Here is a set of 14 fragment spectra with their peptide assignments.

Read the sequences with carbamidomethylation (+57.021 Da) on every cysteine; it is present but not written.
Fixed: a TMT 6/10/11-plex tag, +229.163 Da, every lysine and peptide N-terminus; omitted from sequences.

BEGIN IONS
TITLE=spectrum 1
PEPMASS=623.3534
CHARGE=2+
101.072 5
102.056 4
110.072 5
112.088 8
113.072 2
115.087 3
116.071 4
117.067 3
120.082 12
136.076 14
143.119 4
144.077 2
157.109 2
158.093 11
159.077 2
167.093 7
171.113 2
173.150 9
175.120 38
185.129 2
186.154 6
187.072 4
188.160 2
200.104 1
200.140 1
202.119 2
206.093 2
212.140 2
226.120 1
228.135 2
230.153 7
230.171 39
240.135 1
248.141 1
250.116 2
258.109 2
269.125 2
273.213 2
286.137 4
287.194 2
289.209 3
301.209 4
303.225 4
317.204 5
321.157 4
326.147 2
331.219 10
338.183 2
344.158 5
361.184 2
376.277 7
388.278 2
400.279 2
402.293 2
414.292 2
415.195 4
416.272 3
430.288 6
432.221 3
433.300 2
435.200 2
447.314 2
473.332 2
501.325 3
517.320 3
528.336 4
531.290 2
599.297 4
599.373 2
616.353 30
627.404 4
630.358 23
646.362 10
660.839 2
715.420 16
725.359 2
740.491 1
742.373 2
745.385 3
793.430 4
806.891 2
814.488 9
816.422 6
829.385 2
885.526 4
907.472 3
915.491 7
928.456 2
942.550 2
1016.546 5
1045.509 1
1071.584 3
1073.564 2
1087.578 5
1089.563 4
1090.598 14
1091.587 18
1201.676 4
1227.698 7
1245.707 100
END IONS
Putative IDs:
* TVADVVAGER (99%)
Theoretical neutral mass: 1244.6928 Da | Protein match: Protein HflC (hflC1, Q0K970) | Residues: 132-141 | Taxon: Cupriavidus necator
Fragment annotation:
m/z 175.120: y1 +R
m/z 361.184: y3 +GE
m/z 432.221: y4 +A
m/z 531.290: y5 +V
m/z 630.358: y6 +V
m/z 745.385: y7 +D
m/z 816.422: y8 +A
m/z 915.491: y9 +V
m/z 331.219: b1 +T
m/z 430.288: b2 +V
m/z 501.325: b3 +A
m/z 616.353: b4 +D
m/z 715.420: b5 +V
m/z 814.488: b6 +V
m/z 885.526: b7 +A
m/z 942.550: b8 +G
m/z 1071.584: b9 +E
m/z 157.109: y1-H2O
m/z 158.093: y1-NH3
m/z 344.158: y3-NH3
m/z 415.195: y4-NH3
m/z 303.225: a1
m/z 402.293: a2
m/z 473.332: a3
m/z 1245.707: parent
m/z 228.135: internal VAG
m/z 258.109: internal AGE
m/z 102.056: imm(E)
m/z 112.088: imm(R-NH3)
m/z 230.171: tag ion

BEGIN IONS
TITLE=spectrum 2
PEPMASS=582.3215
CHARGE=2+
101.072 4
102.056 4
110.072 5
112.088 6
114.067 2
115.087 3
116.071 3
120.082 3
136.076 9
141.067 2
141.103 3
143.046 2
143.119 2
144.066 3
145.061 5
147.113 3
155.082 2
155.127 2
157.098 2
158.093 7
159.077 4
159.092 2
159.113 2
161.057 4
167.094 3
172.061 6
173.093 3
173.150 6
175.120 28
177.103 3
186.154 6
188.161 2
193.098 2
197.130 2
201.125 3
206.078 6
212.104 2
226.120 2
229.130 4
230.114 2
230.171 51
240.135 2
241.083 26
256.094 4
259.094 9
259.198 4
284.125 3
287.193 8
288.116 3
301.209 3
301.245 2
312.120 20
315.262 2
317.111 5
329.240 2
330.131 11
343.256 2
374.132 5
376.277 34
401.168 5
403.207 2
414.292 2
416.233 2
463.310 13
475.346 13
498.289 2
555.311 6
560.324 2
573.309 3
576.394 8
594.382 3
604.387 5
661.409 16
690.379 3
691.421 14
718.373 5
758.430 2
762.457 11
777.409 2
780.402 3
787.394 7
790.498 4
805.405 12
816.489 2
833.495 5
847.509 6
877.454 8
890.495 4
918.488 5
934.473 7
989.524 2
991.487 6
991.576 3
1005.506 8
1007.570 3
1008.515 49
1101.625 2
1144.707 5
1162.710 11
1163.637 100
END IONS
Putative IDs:
* GPGGGYSLAR (99%)
Theoretical neutral mass: 1162.6298 Da | Protein match: Fe-S cluster assembly transcriptional regulator IscR (iscR, Q0KCH3) | Residues: 60-69 | Taxon: Cupriavidus necator
Fragment annotation:
m/z 175.120: y1 +R
m/z 780.402: y8
m/z 877.454: y9 +P
m/z 287.193: b1 +G
m/z 498.289: b4 +PGG
m/z 555.311: b5 +G
m/z 718.373: b6 +Y
m/z 805.405: b7 +S
m/z 918.488: b8 +L
m/z 989.524: b9 +A
m/z 158.093: y1-NH3
m/z 229.130: y2-NH3
m/z 787.394: b7-H2O
m/z 259.198: a1
m/z 690.379: a6
m/z 777.409: a7
m/z 890.495: a8
m/z 1163.637: parent
m/z 112.088: imm(R-NH3)
m/z 136.076: imm(Y)
m/z 230.171: tag ion

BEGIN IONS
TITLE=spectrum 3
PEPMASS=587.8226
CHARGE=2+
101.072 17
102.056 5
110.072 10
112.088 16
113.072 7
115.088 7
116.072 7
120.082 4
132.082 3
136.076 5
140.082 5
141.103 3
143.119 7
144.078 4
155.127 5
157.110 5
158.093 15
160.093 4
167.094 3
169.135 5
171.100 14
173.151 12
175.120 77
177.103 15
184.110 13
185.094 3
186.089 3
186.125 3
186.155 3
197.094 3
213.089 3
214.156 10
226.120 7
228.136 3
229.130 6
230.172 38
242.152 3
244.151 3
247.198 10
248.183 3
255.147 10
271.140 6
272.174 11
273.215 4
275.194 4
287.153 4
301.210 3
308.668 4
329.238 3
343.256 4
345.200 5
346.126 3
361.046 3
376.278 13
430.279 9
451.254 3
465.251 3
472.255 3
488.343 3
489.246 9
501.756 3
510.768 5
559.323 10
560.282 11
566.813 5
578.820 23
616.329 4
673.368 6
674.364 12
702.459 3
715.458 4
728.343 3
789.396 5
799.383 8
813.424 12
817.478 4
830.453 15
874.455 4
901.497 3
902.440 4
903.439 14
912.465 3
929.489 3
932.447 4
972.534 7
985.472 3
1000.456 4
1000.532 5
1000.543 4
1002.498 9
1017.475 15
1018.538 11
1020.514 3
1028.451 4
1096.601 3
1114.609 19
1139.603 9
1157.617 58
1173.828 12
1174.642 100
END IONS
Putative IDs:
* DRDEALAR (90%)
Theoretical neutral mass: 1173.6305 Da
Fragment annotation:
m/z 175.120: y1 +R
m/z 430.279: y4 +ALA
m/z 559.323: y5 +E
m/z 830.453: y7 +RD
m/z 345.200: b1 +D
m/z 616.329: b3 +RD
m/z 929.489: b6 +EAL
m/z 465.251: b6++
m/z 1000.532: b7 +A
m/z 157.110: y1-H2O
m/z 158.093: y1-NH3
m/z 229.130: y2-NH3
m/z 813.424: y7-NH3
m/z 728.343: b4-NH3
m/z 799.383: b5-NH3
m/z 912.465: b6-NH3
m/z 901.497: a6
m/z 972.534: a7
m/z 578.820: parent-H2O++
m/z 1174.642: parent
m/z 102.056: imm(E)
m/z 112.088: imm(R-NH3)
m/z 230.172: tag ion

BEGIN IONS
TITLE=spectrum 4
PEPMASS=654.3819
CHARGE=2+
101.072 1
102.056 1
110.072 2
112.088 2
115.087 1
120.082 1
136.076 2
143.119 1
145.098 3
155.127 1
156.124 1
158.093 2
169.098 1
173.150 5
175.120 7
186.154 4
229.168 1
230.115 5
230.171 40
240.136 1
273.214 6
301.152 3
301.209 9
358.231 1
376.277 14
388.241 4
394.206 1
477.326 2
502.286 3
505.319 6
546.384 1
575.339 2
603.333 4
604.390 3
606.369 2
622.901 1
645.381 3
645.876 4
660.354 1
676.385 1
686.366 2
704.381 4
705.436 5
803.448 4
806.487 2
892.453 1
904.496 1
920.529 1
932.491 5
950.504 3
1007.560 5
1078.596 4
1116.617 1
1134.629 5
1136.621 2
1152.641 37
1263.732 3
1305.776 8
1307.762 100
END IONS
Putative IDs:
* ASNTTVEK (99%)
Theoretical neutral mass: 1306.7498 Da | Protein match: M48 family peptidase (H16_A0219, Q0KF50) | Residues: 284-291 | Taxon: Cupriavidus necator
Fragment annotation:
m/z 376.277: y1 +K
m/z 505.319: y2 +E
m/z 604.390: y3 +V
m/z 705.436: y4 +T
m/z 806.487: y5 +T
m/z 920.529: y6 +N
m/z 1007.560: y7 +S
m/z 301.209: b1 +A
m/z 388.241: b2 +S
m/z 502.286: b3 +N
m/z 603.333: b4 +T
m/z 704.381: b5 +T
m/z 803.448: b6 +V
m/z 932.491: b7 +E
m/z 686.366: b5-H2O
m/z 273.214: a1
m/z 575.339: a4
m/z 676.385: a5
m/z 904.496: a7
m/z 645.381: parent-H2O++
m/z 645.876: parent-NH3++
m/z 1307.762: parent
m/z 102.056: imm(E)
m/z 230.171: tag ion

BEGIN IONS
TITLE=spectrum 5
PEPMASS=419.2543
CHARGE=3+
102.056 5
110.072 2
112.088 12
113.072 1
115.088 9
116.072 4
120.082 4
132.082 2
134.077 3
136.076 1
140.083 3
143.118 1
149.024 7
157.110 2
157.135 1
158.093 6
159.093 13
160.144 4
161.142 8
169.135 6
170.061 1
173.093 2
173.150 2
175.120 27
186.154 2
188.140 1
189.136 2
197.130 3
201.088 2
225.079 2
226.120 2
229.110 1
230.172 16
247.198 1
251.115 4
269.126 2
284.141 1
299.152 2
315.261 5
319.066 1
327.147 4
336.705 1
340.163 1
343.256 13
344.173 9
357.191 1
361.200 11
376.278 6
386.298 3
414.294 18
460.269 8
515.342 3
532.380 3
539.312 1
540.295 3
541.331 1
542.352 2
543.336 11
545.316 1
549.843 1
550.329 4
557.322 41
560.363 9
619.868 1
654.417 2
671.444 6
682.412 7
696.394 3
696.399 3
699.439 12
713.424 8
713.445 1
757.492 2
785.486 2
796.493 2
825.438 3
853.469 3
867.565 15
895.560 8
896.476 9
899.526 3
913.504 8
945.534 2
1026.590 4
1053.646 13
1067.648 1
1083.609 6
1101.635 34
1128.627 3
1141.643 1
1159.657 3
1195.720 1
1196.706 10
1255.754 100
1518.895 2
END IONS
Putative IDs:
* LAERPVWR (99%)
Theoretical neutral mass: 1254.7400 Da | Protein match: 3-isopropylmalate dehydratase large subunit (leuC3, Q0K8G8) | Residues: 46-53 | Taxon: Cupriavidus necator
Fragment annotation:
m/z 175.120: y1 +R
m/z 361.200: y2 +W
m/z 460.269: y3 +V
m/z 557.322: y4 +P
m/z 713.424: y5 +R
m/z 913.504: y7 +AE
m/z 343.256: b1 +L
m/z 414.294: b2 +A
m/z 543.336: b3 +E
m/z 699.439: b4 +R
m/z 796.493: b5 +P
m/z 895.560: b6 +V
m/z 157.110: y1-H2O
m/z 158.093: y1-NH3
m/z 344.173: y2-NH3
m/z 539.312: y4-H2O
m/z 540.295: y4-NH3
m/z 696.394: y5-NH3
m/z 825.438: y6-NH3
m/z 896.476: y7-NH3
m/z 682.412: b4-NH3
m/z 315.261: a1
m/z 386.298: a2
m/z 515.342: a3
m/z 671.444: a4
m/z 867.565: a6
m/z 1255.754: parent
m/z 357.191: internal AER
m/z 102.056: imm(E)
m/z 112.088: imm(R-NH3)
m/z 159.093: imm(W)
m/z 230.172: tag ion

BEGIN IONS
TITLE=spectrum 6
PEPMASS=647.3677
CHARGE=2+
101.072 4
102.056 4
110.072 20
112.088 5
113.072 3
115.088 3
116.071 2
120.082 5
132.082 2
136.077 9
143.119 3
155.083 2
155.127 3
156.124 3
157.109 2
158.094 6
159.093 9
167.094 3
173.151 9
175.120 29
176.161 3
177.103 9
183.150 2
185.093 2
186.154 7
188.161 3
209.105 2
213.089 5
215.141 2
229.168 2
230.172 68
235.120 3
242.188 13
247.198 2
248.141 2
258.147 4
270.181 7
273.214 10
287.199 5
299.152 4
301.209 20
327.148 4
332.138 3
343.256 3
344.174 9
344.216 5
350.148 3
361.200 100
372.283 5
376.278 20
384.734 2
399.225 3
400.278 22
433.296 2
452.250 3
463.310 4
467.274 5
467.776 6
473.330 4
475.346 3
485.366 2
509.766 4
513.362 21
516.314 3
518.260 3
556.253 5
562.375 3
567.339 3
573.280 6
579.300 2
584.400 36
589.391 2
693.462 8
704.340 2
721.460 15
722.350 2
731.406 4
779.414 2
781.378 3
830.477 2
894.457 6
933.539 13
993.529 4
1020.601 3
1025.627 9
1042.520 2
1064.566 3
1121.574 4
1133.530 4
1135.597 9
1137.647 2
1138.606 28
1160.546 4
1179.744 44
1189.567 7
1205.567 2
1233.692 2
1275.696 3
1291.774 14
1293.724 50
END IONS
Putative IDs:
* AVLAHPDWR (99%)
Theoretical neutral mass: 1292.7192 Da
Fragment annotation:
m/z 175.120: y1 +R
m/z 361.200: y2 +W
m/z 573.280: y4 +PD
m/z 781.378: y6 +AH
m/z 894.457: y7 +L
m/z 993.529: y8 +V
m/z 301.209: b1 +A
m/z 400.278: b2 +V
m/z 513.362: b3 +L
m/z 584.400: b4 +A
m/z 721.460: b5 +H
m/z 933.539: b7 +PD
m/z 467.274: b7++
m/z 157.109: y1-H2O
m/z 158.094: y1-NH3
m/z 344.174: y2-NH3
m/z 556.253: y4-NH3
m/z 273.214: a1
m/z 372.283: a2
m/z 485.366: a3
m/z 693.462: a5
m/z 185.093: internal PD-CO
m/z 209.105: internal AH
m/z 213.089: internal PD
m/z 235.120: internal HP
m/z 350.148: internal HPD
m/z 110.072: imm(H)
m/z 112.088: imm(R-NH3)
m/z 159.093: imm(W)
m/z 230.172: tag ion
m/z 467.776: b7++ isotope

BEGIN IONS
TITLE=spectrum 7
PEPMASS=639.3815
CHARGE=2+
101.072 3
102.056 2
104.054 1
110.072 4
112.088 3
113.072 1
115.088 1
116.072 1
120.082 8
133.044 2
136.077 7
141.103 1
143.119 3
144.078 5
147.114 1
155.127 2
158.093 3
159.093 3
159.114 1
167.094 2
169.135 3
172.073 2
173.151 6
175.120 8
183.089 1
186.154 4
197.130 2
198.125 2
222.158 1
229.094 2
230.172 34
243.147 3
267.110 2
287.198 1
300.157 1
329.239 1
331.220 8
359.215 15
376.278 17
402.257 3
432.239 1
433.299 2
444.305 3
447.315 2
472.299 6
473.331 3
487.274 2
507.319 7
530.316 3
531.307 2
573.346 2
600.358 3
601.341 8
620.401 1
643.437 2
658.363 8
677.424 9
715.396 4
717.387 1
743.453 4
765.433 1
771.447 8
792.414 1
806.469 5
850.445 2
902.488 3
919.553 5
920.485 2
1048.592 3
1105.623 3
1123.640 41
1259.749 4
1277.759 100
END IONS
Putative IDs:
* ELEGLMK (99%)
Theoretical neutral mass: 1276.7467 Da | Protein match: RNA polymerase sigma factor RpoS (rpoS, Q0K953) | Residues: 318-324 | Taxon: Cupriavidus necator
Fragment annotation:
m/z 376.278: y1 +K
m/z 507.319: y2 +M
m/z 620.401: y3 +L
m/z 677.424: y4 +G
m/z 806.469: y5 +E
m/z 919.553: y6 +L
m/z 359.215: b1 +E
m/z 472.299: b2 +L
m/z 601.341: b3 +E
m/z 658.363: b4 +G
m/z 771.447: b5 +L
m/z 902.488: b6 +M
m/z 331.220: a1
m/z 444.305: a2
m/z 573.346: a3
m/z 743.453: a5
m/z 1277.759: parent
m/z 300.157: internal LEG
m/z 102.056: imm(E)
m/z 104.054: imm(M)
m/z 230.172: tag ion

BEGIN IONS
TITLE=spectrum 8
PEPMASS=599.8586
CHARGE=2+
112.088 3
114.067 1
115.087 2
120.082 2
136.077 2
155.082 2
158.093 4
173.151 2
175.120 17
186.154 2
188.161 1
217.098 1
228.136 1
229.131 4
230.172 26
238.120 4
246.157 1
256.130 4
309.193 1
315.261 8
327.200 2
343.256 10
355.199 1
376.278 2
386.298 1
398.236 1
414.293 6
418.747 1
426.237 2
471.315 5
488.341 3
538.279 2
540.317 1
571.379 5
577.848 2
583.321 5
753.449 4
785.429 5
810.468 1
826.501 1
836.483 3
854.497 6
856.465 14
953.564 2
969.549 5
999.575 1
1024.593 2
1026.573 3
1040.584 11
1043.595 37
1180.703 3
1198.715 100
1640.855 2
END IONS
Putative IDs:
* LAGQPGTVAR (99%)
Theoretical neutral mass: 1197.7033 Da | Protein match: Aerobic-type carbon monoxide dehydrogenase homolog, large subunit (coxL2, Q0KDS2) | Residues: 327-336 | Taxon: Cupriavidus necator
Fragment annotation:
m/z 175.120: y1 +R
m/z 246.157: y2 +A
m/z 785.429: y8
m/z 856.465: y9 +A
m/z 343.256: b1 +L
m/z 414.293: b2 +A
m/z 471.315: b3 +G
m/z 753.449: b6 +QPG
m/z 854.497: b7 +T
m/z 953.564: b8 +V
m/z 1024.593: b9 +A
m/z 158.093: y1-NH3
m/z 229.131: y2-NH3
m/z 583.321: y6-NH3
m/z 836.483: b7-H2O
m/z 315.261: a1
m/z 386.298: a2
m/z 826.501: a7
m/z 1198.715: parent
m/z 238.120: internal PGT-H2O
m/z 256.130: internal PGT
m/z 355.199: internal PGTV
m/z 426.237: internal PGTVA
m/z 112.088: imm(R-NH3)
m/z 230.172: tag ion

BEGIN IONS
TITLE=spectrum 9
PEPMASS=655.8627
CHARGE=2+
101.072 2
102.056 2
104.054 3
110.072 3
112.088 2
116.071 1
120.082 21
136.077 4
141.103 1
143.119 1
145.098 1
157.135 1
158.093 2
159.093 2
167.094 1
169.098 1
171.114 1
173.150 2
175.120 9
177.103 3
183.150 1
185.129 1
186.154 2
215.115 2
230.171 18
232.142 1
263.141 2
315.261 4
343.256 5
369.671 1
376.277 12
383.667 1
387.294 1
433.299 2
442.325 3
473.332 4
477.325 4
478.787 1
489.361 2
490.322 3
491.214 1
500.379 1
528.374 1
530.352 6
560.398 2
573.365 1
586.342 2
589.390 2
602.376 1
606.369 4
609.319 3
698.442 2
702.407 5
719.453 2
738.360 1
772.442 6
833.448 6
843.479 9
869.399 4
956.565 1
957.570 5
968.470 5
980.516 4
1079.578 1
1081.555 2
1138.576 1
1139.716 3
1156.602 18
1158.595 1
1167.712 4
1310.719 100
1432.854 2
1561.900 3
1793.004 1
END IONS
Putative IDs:
* LVMEMFVGR (99%)
Theoretical neutral mass: 1309.7089 Da | Protein match: GMP synthase [glutamine-hydrolyzing] (guaA, Q0KA43) | Residues: 267-275 | Taxon: Cupriavidus necator
Fragment annotation:
m/z 175.120: y1 +R
m/z 232.142: y2 +G
m/z 609.319: y5 +MFV
m/z 738.360: y6 +E
m/z 869.399: y7 +M
m/z 968.470: y8 +V
m/z 343.256: b1 +L
m/z 442.325: b2 +V
m/z 573.365: b3 +M
m/z 702.407: b4 +E
m/z 833.448: b5 +M
m/z 980.516: b6 +F
m/z 1079.578: b7 +V
m/z 158.093: y1-NH3
m/z 215.115: y2-NH3
m/z 315.261: a1
m/z 1310.719: parent
m/z 102.056: imm(E)
m/z 104.054: imm(M)
m/z 112.088: imm(R-NH3)
m/z 120.082: imm(F)
m/z 230.171: tag ion

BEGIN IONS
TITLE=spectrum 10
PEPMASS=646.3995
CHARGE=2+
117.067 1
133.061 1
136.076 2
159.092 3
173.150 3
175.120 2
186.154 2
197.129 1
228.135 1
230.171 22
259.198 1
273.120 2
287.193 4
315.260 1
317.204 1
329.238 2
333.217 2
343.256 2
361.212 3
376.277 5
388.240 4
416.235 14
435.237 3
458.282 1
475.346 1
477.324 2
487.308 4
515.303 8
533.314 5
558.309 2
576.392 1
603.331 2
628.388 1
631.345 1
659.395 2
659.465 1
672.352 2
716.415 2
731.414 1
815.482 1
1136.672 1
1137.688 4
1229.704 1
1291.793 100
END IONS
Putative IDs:
* STGQLVTK (90%)
Theoretical neutral mass: 1290.7913 Da | Protein match: Acetyl-CoA C-acyltransferase (H16_A1528, Q0KBG1) | Residues: 203-210 | Taxon: Cupriavidus necator
Fragment annotation:
m/z 376.277: y1 +K
m/z 477.324: y2 +T
m/z 576.392: y3 +V
m/z 317.204: b1 +S
m/z 603.331: b4 +TGQ
m/z 716.415: b5 +L
m/z 815.482: b6 +V
m/z 1291.793: parent
m/z 230.171: tag ion

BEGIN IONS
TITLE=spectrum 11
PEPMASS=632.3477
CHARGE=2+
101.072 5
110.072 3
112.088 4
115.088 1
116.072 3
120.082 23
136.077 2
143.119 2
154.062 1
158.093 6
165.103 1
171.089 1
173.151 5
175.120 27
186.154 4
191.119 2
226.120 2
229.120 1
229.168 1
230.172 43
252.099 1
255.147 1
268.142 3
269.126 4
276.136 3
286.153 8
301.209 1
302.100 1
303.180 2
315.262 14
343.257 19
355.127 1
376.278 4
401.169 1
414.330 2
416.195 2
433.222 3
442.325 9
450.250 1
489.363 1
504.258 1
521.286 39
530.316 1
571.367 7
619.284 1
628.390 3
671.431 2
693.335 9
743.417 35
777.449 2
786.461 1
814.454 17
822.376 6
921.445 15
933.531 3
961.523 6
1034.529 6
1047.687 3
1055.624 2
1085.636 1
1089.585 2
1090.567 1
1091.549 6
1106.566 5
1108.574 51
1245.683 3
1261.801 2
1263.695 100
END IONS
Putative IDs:
* IVEGDAFQR (99%)
Theoretical neutral mass: 1262.6822 Da | Protein match: DNA-directed RNA polymerase subunit beta (rpoB, Q0K606) | Residues: 972-980 | Taxon: Cupriavidus necator
Fragment annotation:
m/z 175.120: y1 +R
m/z 303.180: y2 +Q
m/z 450.250: y3 +F
m/z 521.286: y4 +A
m/z 693.335: y6 +GD
m/z 822.376: y7 +E
m/z 921.445: y8 +V
m/z 343.257: b1 +I
m/z 442.325: b2 +V
m/z 571.367: b3 +E
m/z 628.390: b4 +G
m/z 743.417: b5 +D
m/z 814.454: b6 +A
m/z 961.523: b7 +F
m/z 1089.585: b8 +Q
m/z 158.093: y1-NH3
m/z 286.153: y2-NH3
m/z 433.222: y3-NH3
m/z 504.258: y4-NH3
m/z 619.284: y5-NH3
m/z 315.262: a1
m/z 414.330: a2
m/z 786.461: a6
m/z 933.531: a7
m/z 1263.695: parent
m/z 229.120: internal VE
m/z 276.136: internal FQ
m/z 302.100: internal EGD
m/z 401.169: internal VEGD
m/z 101.072: imm(Q)
m/z 112.088: imm(R-NH3)
m/z 120.082: imm(F)
m/z 230.172: tag ion

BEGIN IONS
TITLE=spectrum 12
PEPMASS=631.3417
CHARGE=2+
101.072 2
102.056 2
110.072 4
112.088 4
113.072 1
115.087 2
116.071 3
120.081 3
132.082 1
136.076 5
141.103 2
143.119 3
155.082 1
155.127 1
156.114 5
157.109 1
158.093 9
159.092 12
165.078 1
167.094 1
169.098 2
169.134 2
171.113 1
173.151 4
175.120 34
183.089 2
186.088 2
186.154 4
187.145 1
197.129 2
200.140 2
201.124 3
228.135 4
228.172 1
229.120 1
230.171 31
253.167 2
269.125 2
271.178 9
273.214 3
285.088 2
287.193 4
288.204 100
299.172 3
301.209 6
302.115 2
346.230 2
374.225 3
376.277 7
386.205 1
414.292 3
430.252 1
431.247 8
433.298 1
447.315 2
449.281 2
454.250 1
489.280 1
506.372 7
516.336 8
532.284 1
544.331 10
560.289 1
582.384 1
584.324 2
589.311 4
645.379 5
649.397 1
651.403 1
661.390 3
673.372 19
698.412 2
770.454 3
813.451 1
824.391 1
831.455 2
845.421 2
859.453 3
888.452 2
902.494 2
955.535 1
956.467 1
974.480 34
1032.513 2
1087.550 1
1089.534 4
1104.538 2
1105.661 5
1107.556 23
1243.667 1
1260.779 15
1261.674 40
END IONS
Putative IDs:
* GSGIEWDLR (99%)
Theoretical neutral mass: 1260.6665 Da | Protein match: NADH-quinone oxidoreductase subunit D (nuoD, Q0KCS7) | Residues: 247-255 | Taxon: Cupriavidus necator
Fragment annotation:
m/z 175.120: y1 +R
m/z 288.204: y2 +L
m/z 589.311: y4 +WD
m/z 888.452: y7 +GIE
m/z 287.193: b1 +G
m/z 374.225: b2 +S
m/z 431.247: b3 +G
m/z 544.331: b4 +I
m/z 673.372: b5 +E
m/z 859.453: b6 +W
m/z 974.480: b7 +D
m/z 157.109: y1-H2O
m/z 158.093: y1-NH3
m/z 271.178: y2-NH3
m/z 386.205: y3-NH3
m/z 956.467: b7-H2O
m/z 346.230: a2
m/z 516.336: a4
m/z 645.379: a5
m/z 831.455: a6
m/z 1261.674: parent
m/z 143.119: internal GI-CO
m/z 171.113: internal GI
m/z 201.124: internal DL-CO
m/z 229.120: internal DL
m/z 302.115: internal WD
m/z 102.056: imm(E)
m/z 112.088: imm(R-NH3)
m/z 159.092: imm(W)
m/z 230.171: tag ion

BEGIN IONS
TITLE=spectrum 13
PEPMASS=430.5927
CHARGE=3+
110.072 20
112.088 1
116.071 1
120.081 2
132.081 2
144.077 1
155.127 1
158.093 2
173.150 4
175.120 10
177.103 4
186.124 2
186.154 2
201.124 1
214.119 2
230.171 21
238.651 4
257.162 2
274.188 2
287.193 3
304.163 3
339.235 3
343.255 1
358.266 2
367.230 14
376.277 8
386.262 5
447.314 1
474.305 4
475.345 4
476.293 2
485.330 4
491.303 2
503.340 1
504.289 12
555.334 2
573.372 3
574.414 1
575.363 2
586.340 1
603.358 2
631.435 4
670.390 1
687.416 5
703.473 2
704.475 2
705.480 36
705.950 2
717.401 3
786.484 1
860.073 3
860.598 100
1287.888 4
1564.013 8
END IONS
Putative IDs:
* HHVNVSLVR (99%)
Theoretical neutral mass: 1288.7567 Da | Protein match: Branched-chain-amino-acid aminotransferase (ilvE, Q0KE61) | Residues: 150-158 | Taxon: Cupriavidus necator
Fragment annotation:
m/z 175.120: y1 +R
m/z 274.188: y2 +V
m/z 474.305: y4 +SL
m/z 573.372: y5 +V
m/z 287.193: y5++
m/z 687.416: y6 +N
m/z 786.484: y7 +V
m/z 367.230: b1 +H
m/z 504.289: b2 +H
m/z 603.358: b3 +V
m/z 717.401: b4 +N
m/z 158.093: y1-NH3
m/z 257.162: y2-NH3
m/z 670.390: y6-NH3
m/z 339.235: a1
m/z 476.293: a2
m/z 575.363: a3
m/z 110.072: imm(H)
m/z 112.088: imm(R-NH3)
m/z 230.171: tag ion

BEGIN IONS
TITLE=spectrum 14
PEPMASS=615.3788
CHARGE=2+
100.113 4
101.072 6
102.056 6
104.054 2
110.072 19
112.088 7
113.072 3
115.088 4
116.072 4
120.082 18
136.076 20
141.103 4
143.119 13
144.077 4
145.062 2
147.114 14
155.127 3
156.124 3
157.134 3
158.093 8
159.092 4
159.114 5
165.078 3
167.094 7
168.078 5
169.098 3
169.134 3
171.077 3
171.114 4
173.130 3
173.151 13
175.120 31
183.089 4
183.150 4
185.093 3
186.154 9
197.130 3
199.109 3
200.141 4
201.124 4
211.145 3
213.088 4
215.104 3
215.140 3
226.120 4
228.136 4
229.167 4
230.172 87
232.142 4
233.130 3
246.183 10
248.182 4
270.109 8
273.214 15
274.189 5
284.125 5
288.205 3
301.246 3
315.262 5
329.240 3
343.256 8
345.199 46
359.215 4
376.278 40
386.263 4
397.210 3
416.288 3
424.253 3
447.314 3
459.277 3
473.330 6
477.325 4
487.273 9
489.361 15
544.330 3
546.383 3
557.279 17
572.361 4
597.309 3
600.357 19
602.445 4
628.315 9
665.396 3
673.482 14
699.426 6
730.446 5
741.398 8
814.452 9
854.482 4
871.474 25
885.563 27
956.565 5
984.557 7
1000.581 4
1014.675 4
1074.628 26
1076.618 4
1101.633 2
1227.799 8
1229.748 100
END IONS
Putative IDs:
* DPDAILK (90%)
Theoretical neutral mass: 1228.7433 Da
Fragment annotation:
m/z 376.278: y1 +K
m/z 489.361: y2 +L
m/z 602.445: y3 +I
m/z 673.482: y4 +A
m/z 885.563: y6 +PD
m/z 345.199: b1 +D
m/z 557.279: b3 +PD
m/z 628.315: b4 +A
m/z 741.398: b5 +I
m/z 854.482: b6 +L
m/z 1229.748: parent
m/z 284.125: internal PDA
m/z 397.210: internal PDAI
m/z 230.172: tag ion

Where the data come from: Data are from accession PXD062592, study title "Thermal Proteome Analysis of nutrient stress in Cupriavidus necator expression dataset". The sample under study is from Cupriavidus necator H16. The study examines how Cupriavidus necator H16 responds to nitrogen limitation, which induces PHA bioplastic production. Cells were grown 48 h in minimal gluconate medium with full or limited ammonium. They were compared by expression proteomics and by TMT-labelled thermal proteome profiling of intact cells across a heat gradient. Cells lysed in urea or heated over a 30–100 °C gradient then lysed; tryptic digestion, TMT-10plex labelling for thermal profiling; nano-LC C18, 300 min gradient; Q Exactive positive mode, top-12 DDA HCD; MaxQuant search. Proteins were subjected to digestion with trypsin. Mass spectrometer used: Q Exactive. Fragment peaks have been charge-reduced to 1+ wherever their charge could be determined.